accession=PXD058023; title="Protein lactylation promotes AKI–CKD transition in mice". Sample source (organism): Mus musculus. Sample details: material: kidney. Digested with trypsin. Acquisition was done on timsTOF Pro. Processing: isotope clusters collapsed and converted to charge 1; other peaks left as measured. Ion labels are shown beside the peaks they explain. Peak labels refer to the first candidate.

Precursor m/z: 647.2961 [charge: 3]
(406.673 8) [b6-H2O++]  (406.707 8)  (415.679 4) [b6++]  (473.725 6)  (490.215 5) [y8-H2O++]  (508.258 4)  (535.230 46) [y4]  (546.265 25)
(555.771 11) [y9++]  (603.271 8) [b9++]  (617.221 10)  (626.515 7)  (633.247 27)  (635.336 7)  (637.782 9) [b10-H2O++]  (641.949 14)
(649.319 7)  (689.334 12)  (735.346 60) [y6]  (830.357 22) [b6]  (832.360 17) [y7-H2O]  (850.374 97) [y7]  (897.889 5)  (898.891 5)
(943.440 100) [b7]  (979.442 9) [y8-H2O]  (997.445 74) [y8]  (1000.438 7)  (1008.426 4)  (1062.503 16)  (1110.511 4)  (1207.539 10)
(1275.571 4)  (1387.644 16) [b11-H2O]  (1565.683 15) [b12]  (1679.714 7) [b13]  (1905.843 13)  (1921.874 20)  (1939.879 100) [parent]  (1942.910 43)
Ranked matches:
- MHESMK(hib)LFDSIC(cam)NNK (prob. 90%)
Chemical formula: C81H130N22O27S3; Calculated mass: 1938.8638 Da; Measured neutral mass: 1938.866 Da